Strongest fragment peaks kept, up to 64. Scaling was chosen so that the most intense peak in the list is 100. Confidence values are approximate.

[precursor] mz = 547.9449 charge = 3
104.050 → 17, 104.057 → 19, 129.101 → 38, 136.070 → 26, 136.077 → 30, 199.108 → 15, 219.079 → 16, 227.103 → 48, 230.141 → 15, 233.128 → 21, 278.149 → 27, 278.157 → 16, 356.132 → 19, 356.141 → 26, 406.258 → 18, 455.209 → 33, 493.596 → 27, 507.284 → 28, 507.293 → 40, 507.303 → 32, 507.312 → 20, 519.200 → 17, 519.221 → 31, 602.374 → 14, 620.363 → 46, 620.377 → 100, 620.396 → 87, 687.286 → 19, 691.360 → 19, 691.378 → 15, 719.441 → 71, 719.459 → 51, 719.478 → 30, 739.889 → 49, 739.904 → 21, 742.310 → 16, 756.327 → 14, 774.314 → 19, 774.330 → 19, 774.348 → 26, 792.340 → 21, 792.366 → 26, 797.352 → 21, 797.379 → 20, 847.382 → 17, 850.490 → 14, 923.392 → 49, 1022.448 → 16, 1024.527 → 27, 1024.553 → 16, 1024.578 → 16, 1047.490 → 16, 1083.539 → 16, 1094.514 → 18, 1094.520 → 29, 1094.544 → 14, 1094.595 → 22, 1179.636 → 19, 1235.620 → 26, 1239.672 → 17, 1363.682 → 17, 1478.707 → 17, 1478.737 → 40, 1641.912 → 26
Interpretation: YPEEVSSMVLTKMK 99%
Precursor mass error: -1.5 ppm
Share of listed intensity explained: 40%
Backbone bonds with an ion: 9 of 13
Protein: Heat shock cognate 71 kDa protein (HSPA8, P11142)
Taxon: Homo sapiens
Observed mass: 1640.813 Da
Residues whose order the peaks leave open: T11-K12, M13-K14
Identified fragments: 104.050 is M immonium, 129.101 is y1-H2O, 136.077 is Y immonium, 233.128 is a2, 278.157 is y2, 507.293 is y4, 519.200 is b4, 602.374 is y5-H2O, 620.377 is y5, 687.286 is b6-H2O, 691.360 is y12(2+), 719.441 is y6, 739.889 is y13(2+), 774.330 is b7-H2O, 792.340 is b7, 850.490 is y7, 923.392 is b8, 1022.448 is b9, 1024.553 is y9, 1235.620 is y11-NH3, 1363.682 is y12-H2O, 1478.707 is b13-NH3, 1478.737 is y13

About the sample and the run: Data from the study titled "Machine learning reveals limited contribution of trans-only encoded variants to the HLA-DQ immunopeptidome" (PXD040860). Sample origin: Homo sapiens. Recorded for this sample: run type: fraction series; strain: IHW09052; material: HLA-homozygous B lymphoblastoid cells; medium: RPMI with 15% fetal bovine serum and sodium pyruvate; extract: HLA-DQ-bound peptides (SPVL3 antibody affinity eluate); fraction: RP-HPLC fraction 22. No digest: the peptides were measured without adding a protease. Instrument: TripleTOF 5600.